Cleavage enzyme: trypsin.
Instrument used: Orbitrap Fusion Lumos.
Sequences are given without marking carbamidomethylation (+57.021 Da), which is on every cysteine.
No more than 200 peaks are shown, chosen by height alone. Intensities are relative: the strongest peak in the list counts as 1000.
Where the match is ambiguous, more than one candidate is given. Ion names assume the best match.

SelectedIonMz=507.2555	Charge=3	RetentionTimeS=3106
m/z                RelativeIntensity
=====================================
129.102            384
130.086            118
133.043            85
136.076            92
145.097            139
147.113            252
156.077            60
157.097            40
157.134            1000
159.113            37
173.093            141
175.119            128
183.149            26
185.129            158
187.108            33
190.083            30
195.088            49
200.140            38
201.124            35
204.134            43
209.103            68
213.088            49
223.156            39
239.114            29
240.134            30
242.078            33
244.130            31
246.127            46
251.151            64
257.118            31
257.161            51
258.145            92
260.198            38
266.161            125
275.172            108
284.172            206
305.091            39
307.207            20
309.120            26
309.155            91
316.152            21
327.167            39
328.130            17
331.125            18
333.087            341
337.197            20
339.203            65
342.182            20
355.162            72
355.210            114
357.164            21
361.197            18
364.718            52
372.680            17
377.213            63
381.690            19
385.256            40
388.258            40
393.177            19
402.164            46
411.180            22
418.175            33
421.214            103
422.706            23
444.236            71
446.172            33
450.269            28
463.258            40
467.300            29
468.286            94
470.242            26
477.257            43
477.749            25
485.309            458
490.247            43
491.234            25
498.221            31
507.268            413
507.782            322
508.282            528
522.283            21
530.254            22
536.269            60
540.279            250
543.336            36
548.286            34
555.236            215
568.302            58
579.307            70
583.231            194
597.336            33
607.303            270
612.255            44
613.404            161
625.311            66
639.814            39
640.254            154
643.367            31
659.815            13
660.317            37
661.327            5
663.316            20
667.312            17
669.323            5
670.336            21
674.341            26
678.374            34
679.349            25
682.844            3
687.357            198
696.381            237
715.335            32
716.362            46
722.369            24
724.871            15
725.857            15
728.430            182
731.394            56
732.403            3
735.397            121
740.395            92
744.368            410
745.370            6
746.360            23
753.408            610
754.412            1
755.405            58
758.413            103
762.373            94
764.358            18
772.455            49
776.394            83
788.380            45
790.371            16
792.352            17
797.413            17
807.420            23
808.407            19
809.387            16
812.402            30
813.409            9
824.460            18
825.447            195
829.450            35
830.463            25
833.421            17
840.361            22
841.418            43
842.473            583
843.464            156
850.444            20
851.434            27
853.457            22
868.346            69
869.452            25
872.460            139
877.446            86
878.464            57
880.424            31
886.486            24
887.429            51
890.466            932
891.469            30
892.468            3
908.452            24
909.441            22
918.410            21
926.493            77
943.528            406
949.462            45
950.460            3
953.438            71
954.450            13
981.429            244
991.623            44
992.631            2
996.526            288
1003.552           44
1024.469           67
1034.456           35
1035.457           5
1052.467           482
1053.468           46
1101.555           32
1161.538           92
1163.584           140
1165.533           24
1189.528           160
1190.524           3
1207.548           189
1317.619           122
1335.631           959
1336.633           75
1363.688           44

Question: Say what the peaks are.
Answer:
- a2, 157.13
- y12, 1335.63
- y8, 890.47
- y7, 753.41
- b10, 1052.47
- y1-H2O, 129.10
- internal GDC, 333.09
- y1, 147.11
- y6, 696.38
- y2, 284.17
- b2, 185.13
- y10, 1163.58
- y2-H2O, 266.16
- y12-H2O, 1317.62
- y1-NH3, 130.09
- y3, 355.21
- immonium C(cam), 133.04
- y12 isotope, 1336.63
- a10, 1024.47
- b10 isotope, 1053.47
- y9, 1003.55
- y11++, 639.81
- b10-H2O, 1034.46
- internal IGDC, 446.17
- y8 isotope, 891.47
- internal CIH, 411.18
- y3-H2O, 337.20
- b10-H2O isotope, 1035.46
- y8 2nd isotope, 892.47
- y7 isotope, 754.41

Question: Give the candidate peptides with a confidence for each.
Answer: {"AIGDCIHGPMLAHK": 0.99}

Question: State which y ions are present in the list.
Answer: y1, y2, y3, y6, y7, y8, y9, y10, y11 and y12.

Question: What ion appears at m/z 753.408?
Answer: You are looking at y7 at m/z 753.408, which corresponds to the last 7 residues (GPMLAHK), charge 1+.

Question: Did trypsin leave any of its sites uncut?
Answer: Zero missed sites.

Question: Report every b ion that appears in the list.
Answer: b2 and b10.